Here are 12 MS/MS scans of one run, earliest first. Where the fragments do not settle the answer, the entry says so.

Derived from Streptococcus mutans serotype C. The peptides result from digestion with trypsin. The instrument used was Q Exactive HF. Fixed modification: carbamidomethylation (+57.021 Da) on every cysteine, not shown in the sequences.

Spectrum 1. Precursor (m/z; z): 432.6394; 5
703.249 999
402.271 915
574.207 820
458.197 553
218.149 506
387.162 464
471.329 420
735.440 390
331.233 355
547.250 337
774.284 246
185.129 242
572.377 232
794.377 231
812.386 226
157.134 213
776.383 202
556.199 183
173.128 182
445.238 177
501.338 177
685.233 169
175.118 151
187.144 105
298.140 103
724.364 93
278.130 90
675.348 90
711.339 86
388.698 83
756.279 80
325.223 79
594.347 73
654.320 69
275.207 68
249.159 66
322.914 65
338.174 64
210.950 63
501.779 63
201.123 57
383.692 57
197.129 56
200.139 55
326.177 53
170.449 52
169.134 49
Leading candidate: RDDAPVGTLAIDSIYTPVKK
Match probability: 0.99
Not ruled out: none
Annotation:
458.197	b4
387.162	b3
471.329	y4
735.440	y6
572.377	y5
794.377	b8-H2O
812.386	b8
278.130	b5 2+
711.339	b7
325.223	int PVK
654.320	b6
275.207	y2

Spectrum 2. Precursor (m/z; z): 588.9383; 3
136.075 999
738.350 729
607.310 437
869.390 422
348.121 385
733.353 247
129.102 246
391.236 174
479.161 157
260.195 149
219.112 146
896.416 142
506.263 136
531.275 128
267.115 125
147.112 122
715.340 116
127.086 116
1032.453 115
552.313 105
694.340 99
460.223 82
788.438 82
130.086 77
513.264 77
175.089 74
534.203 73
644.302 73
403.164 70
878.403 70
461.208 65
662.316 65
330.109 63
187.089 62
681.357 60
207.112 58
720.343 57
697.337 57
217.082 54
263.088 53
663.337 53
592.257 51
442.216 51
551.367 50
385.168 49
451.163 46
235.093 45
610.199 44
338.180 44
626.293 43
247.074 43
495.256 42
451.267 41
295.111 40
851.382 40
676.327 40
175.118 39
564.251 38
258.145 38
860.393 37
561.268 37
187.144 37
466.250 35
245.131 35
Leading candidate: AMKETTAYMMTDMLK
Match probability: 0.99
Not ruled out: none
Annotation:
136.075	Y immonium
738.350	y6
607.310	y5
869.390	y7
348.121	int MTD
733.353	b7
129.102	y1-H2O
391.236	y3
479.161	int MMTD
260.195	y2
896.416	b8
506.263	y4
267.115	int YM-CO
147.112	y1
715.340	b7-H2O
1032.453	y8
460.223	b4
130.086	y1-NH3
175.089	a2
644.302	b6-H2O
878.403	b8-H2O
461.208	int TDML
662.316	b6
330.109	int MTD-H2O
720.343	y6-H2O
217.082	int TD
263.088	int MM
235.093	int MM-CO
247.074	int DM
295.111	int YM
851.382	y7-H2O
258.145	int KE
561.268	b5
245.131	int ML

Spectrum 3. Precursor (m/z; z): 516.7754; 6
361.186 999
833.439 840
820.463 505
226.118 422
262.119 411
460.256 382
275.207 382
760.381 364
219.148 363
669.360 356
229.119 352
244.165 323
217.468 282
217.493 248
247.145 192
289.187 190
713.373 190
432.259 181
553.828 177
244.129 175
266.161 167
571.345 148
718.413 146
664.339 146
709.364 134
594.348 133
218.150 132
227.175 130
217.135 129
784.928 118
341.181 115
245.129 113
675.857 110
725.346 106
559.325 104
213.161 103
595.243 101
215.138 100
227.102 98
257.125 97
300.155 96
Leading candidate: VFNVLGDTIDLDKPFAEDAERQPIHKK
Match probability: 0.90
Not ruled out: none
Annotation:
361.186	b3
833.439	y14 2+
460.256	b4
275.207	y2
219.148	a2
247.145	b2
432.259	a4
553.828	y9 2+
784.928	y13 2+
341.181	int DKP
675.857	y11 2+

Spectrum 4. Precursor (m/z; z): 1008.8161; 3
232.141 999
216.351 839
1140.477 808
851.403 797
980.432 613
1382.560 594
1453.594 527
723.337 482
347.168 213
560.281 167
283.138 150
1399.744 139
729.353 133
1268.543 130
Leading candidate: LKPFPQGFLWGGATAANQCEGAYNVDGR
Match probability: 0.90
Not ruled out: none
Annotation:
232.141	y2
1140.477	y10
851.403	y8
980.432	y9
1382.560	y12
1453.594	y13
723.337	y6
347.168	y3
560.281	y5
283.138	int PQG
1399.744	b13
1268.543	y11

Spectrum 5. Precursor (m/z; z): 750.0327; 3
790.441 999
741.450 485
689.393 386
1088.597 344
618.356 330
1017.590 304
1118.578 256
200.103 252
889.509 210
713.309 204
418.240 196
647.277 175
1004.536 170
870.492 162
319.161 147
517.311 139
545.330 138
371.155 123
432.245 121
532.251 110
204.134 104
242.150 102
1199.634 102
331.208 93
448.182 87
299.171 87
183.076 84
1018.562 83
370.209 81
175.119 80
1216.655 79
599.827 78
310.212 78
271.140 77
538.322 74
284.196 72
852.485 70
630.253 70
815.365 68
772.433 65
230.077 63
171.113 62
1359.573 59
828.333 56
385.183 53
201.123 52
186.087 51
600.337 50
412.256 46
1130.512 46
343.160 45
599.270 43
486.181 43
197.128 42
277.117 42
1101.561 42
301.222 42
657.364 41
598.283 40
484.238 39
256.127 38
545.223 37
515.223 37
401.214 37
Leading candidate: AQANFDPASDINDVTATVSGVR
Match probability: 0.99
Not ruled out: none
Annotation:
790.441	y8
689.393	y7
618.356	y6
1118.578	y11
200.103	b2
889.509	y9
418.240	y4
647.277	b6
1004.536	y10
517.311	y5
371.155	int DPAS
532.251	b5
331.208	y3
448.182	int ANFD
183.076	b2-NH3
175.119	y1
271.140	b3
630.253	b6-NH3
815.365	b8
772.433	y8-H2O
230.077	int ND
1359.573	b13
385.183	b4
201.123	int VT
186.087	int AN
1130.512	b11
343.160	int DIN
1101.561	y11-NH3
598.283	int PASDIN
484.238	int PASDI
256.127	int PAS
515.223	b5-NH3
401.214	y4-NH3
Probably mixed in: LGIQAFEPVLIDGK/2 at m/z 750.42, with b2 171.113, y2 204.134, b3 284.196, y3 319.161, b4 412.256, y4 432.245, y5 545.330, y7 741.450, y8 870.492, y10 1088.597, y11 1216.655

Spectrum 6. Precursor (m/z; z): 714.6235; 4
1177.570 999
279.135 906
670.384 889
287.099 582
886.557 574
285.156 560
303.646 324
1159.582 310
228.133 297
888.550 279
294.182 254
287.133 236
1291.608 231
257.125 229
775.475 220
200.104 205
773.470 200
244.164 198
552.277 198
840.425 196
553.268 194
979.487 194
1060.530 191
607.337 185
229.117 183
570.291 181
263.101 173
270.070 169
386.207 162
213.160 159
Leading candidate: NGDIVAVNGITGQVIINPTEDQIAEFK
Match probability: 0.90
Not ruled out: none
Annotation:
1177.570	y10
287.099	b3
285.156	int AVN
1159.582	y10-H2O
294.182	y2
287.133	int TGQ
1291.608	y11
552.277	b6-H2O
840.425	b9
553.268	b6-NH3
979.487	y8
607.337	y5
570.291	b6
270.070	b3-NH3
386.207	int NGIT

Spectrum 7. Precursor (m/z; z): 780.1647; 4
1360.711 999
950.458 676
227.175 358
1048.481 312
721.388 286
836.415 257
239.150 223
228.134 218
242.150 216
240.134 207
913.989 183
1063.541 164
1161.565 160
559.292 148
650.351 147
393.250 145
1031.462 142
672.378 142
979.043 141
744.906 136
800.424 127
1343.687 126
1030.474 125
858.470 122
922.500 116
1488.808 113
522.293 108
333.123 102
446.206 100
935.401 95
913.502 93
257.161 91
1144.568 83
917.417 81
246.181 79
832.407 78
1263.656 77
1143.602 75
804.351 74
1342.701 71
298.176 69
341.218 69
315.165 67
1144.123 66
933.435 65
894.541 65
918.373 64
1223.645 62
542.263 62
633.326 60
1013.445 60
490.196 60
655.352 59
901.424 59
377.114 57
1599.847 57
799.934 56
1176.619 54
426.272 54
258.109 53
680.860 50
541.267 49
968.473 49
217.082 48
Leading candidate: IIMSNLCSEILQVQKPSLINDAQEFVK
Match probability: 0.99
Not ruled out: none
Annotation:
1360.711	y12
950.458	y8
227.175	b2
1048.481	b9
721.388	y6
836.415	y7
228.134	int NL
242.150	int LQ
913.989	y16-NH3 2+
1063.541	y9
1161.565	b10
559.292	b5
650.351	y5
393.250	y3
1031.462	b9-NH3
672.378	b6
979.043	y17 2+
744.906	y13 2+
800.424	y14-NH3 2+
1343.687	y12-NH3
1030.474	b9-H2O
858.470	y15 2+
922.500	y16 2+
1488.808	y13
522.293	y4
333.123	int MSN
446.206	int IMSN
913.502	y16-H2O 2+
257.161	int QK
246.181	y2
832.407	b7
1263.656	y11
1342.701	y12-H2O
298.176	int PSL
341.218	int LQV
315.165	int SNL
933.435	y8-NH3
1223.645	y21 2+
542.263	b5-NH3
633.326	y5-NH3
490.196	int LCSE
655.352	b6-NH3
901.424	b8-H2O
377.114	int CSE
1599.847	y14-NH3
799.934	y14-H2O 2+
1176.619	y10
426.272	int KPSL
258.109	int QE
680.860	y12 2+
217.082	int SE

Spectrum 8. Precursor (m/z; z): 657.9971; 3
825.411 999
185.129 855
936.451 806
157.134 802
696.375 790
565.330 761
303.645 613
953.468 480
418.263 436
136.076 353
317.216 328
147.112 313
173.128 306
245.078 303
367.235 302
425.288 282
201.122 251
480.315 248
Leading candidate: LAITVDGDSFQEMFTGIK
Match probability: 0.90
Not ruled out: none
Annotation:
825.411	y7
185.129	b2
936.451	y8-NH3
157.134	a2
696.375	y6
565.330	y5
953.468	y8
418.263	y4
317.216	y3
147.112	y1
201.122	y4-NH3 2+
480.315	b5-H2O

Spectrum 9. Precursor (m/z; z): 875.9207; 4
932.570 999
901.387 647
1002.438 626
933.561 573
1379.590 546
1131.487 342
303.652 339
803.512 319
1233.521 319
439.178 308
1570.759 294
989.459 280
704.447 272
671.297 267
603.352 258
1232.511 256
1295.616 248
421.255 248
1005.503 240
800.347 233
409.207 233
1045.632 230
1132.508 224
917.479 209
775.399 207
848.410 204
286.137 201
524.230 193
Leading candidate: VIGDTDITGTIVHFTPDPEIFTETTEFDFDK
Match probability: 0.90
Not ruled out: none
Annotation:
901.387	y7
1002.438	y8
1379.590	y11
1131.487	y9
1233.521	y10 13C
439.178	int PDPE
671.297	y5
1232.511	y10
800.347	y6
409.207	y3
286.137	int IGD
524.230	y4

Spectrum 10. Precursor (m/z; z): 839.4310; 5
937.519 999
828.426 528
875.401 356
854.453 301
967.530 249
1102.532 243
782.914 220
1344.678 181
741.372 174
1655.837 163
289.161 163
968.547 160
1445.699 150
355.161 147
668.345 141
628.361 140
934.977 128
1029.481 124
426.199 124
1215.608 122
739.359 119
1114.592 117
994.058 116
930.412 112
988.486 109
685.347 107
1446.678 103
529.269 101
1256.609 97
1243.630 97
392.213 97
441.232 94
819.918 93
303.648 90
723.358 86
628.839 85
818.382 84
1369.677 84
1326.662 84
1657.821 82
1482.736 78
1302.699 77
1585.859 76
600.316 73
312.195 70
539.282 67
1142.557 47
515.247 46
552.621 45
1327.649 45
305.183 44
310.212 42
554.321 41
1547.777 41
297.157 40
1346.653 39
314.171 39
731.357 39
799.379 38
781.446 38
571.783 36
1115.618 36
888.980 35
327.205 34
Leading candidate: FGNTHALILFETPQEALEAIEGGVPITELNIGSMAHSTGK
Match probability: 0.90
Not ruled out: none
Annotation:
828.426	y16 2+
875.401	y9
854.453	b8
967.530	b9
1102.532	y11
1344.678	b12
741.372	b7
1655.837	y16
1445.699	y14
355.161	int PQE
934.977	y19 2+
426.199	int PQEA
1215.608	y12
1114.592	b10
988.486	y10
529.269	y5
1243.630	b11
392.213	y4
441.232	int PITE
819.918	y16-NH3 2+
723.358	y14 2+
818.382	y8
1326.662	b12-H2O
600.316	y6
539.282	int PQEAL
552.621	y16 3+
1327.649	b12-NH3
305.183	y3
310.212	int VPI
554.321	int PITEL
314.171	int EAL
731.357	y7

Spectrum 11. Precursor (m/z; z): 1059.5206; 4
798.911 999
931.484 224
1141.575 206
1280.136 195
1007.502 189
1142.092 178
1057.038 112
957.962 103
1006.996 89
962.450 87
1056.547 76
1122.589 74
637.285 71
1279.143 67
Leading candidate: ALSDYSPEVIEEDMVFQGLVVMADPPREEVAAAVELCR
Match probability: 0.60
Not ruled out: none
Annotation:
798.911	y14 2+
1141.575	y21 2+
1007.502	y18 2+ 13C
1006.996	y18 2+
962.450	b9
1056.547	y19 2+
637.285	b6
1279.143	y23 2+

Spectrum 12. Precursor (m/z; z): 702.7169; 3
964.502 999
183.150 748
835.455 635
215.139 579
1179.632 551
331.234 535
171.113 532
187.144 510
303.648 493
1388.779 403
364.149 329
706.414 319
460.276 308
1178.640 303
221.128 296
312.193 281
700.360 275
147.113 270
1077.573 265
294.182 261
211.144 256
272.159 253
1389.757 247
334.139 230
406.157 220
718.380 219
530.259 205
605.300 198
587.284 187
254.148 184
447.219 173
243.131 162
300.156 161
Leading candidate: GITFDALPITLEEFVEAIK
Match probability: 0.99
Not ruled out: none
Annotation:
964.502	y8
183.150	int LP-CO
835.455	y7
215.139	int IT
331.234	y3
171.113	b2
187.144	int IT-CO
1388.779	y12
364.149	int TFD
706.414	y6
460.276	y4
1178.640	y10
312.193	int PIT
700.360	b7-H2O
147.113	y1
1077.573	y9
294.182	int PIT-H2O
211.144	int LP
272.159	b3
334.139	int FDA
718.380	b7
605.300	b6
587.284	b6-H2O
254.148	b3-H2O
300.156	int DAL